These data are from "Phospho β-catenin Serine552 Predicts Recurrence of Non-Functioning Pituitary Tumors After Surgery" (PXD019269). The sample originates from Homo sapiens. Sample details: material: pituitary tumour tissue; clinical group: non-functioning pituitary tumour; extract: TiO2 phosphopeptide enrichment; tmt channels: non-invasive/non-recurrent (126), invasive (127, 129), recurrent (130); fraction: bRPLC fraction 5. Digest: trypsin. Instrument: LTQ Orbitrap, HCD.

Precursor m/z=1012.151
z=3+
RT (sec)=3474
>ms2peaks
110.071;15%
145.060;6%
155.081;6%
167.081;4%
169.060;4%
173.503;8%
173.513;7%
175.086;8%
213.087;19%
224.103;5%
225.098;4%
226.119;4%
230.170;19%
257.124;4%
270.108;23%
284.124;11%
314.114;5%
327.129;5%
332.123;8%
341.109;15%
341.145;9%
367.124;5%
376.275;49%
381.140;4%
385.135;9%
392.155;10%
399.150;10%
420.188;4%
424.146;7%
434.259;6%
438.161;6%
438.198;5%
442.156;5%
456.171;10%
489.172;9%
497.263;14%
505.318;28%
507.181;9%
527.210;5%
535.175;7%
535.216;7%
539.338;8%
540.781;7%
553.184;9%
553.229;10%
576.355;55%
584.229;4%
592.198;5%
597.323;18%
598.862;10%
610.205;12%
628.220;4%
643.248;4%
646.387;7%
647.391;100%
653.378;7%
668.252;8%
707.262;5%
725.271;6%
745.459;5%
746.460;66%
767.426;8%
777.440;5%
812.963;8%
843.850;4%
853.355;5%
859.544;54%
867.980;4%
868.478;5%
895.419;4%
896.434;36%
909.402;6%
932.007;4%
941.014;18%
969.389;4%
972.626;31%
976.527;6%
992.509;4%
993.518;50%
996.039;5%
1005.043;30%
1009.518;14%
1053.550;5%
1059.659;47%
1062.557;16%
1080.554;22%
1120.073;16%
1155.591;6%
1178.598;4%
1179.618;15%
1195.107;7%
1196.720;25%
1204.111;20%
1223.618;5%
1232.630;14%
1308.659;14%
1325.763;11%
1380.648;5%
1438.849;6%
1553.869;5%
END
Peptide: EGDGPDGPADDGAGAQADLEHSLLVAAEK[+229.1629] (confidence 99%)
Elemental formula: C124[13C]4H201N34[15N]O50 | Calculated mass: 3033.4366 Da | Cleavages seen: 22 of 28 | From protein: Pro-opiomelanocortin (POMC, P01189) | Protein positions: 187-215 | Protein's organism: Homo sapiens | Precursor neutral mass: 3033.431 Da
Fragment matches: imm. H at 110.071; internal-GP at 155.081; b2-H2O+ at 169.060; internal-PD at 213.087; internal-HS at 225.098; internal-GPA at 226.119; whole tag at 230.170; internal-GAQ at 257.124; internal-DGP at 270.108; internal-PAD at 284.124; internal-GDGP at 327.129; b4-H2O+ at 341.109; internal-DGPA at 341.145; y1+ at 376.275; internal-DGPD at 385.135; internal-PADD at 399.150; b5-H2O+ at 438.161; internal-PDGPA at 438.198; b5+ at 456.171; y2+ at 505.318; internal-PADDGA at 527.210; b6-H2O+ at 553.184; y3+ at 576.355; y9++ at 598.862; b7-H2O+ at 610.205; b7+ at 628.220; y4+ at 647.391; b8-H2O+ at 707.262; b8+ at 725.271; y5+ at 746.460; y12++ at 777.440; y13++ at 812.963; y6+ at 859.544; y14-H2O++ at 867.980; y14-NH3++ at 868.478; y16-H2O++ at 932.007; y16++ at 941.014; y7+ at 972.626; y17++ at 976.527; y18-H2O++ at 996.039; y18++ at 1005.043; y19-H2O++ at 1053.550; y8+ at 1059.659; y19++ at 1062.557; y20++ at 1120.073; y21++ at 1155.591; y22-H2O++ at 1195.107; y9+ at 1196.720; y22++ at 1204.111; y23-H2O++ at 1223.618; y23++ at 1232.630; y10+ at 1325.763; y11+ at 1438.849; y12+ at 1553.869